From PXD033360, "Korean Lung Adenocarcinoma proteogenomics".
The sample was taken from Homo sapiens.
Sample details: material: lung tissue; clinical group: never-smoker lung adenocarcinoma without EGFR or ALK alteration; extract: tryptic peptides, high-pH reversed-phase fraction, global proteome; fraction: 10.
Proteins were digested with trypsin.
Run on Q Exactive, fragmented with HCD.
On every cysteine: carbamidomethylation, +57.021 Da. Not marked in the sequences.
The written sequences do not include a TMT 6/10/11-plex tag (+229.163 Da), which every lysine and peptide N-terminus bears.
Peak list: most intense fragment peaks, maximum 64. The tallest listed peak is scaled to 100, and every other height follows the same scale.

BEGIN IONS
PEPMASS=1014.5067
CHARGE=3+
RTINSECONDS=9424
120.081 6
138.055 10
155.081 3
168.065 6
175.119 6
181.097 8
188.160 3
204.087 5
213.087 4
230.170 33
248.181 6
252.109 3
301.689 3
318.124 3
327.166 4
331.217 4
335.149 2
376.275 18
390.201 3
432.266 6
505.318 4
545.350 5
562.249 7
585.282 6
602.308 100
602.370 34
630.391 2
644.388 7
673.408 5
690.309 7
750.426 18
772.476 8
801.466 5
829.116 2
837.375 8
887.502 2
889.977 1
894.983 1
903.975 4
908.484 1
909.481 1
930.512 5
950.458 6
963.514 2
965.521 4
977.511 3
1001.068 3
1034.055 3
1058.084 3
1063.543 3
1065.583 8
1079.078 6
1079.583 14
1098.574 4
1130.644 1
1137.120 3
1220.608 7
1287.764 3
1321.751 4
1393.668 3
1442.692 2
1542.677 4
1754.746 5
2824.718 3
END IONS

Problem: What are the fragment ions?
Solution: 120.081 = immonium F | 155.081 = internal PG | 175.119 = y1 | 213.087 = internal PD | 230.170 = whole tag | 318.124 = y2-NH3 | 331.217 = b1 | 335.149 = y2 | 390.201 = internal FLE | 432.266 = b2 | 545.350 = b3 | 585.282 = y5-NH3 | 602.308 = y5 | 644.388 = b7++ | 673.408 = b4 | 750.426 = b9++ | 801.466 = b5 | 903.975 = b11++ | 930.512 = b6 | 977.511 = b12++ | 1034.055 = b13++ | 1098.574 = b14++ | 1220.608 = b16++ | 1287.764 = b7 | 1542.677 = y12 | 1754.746 = y14

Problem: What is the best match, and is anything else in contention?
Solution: TTLQQEKPDFCFLEEDPGICR
Assignment confidence: confident, 99%

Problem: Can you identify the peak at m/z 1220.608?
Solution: What appears at m/z 1220.608 is b16++, namely the first 16 residues (TTLQQEKPDFCFLEED), charge 2+.

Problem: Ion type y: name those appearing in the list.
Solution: y1, y2, y5, y12 and y14.

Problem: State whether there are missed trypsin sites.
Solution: No.

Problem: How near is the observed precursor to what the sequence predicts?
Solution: The m/z should be 1014.5086 in theory, so the error is -1.9 ppm.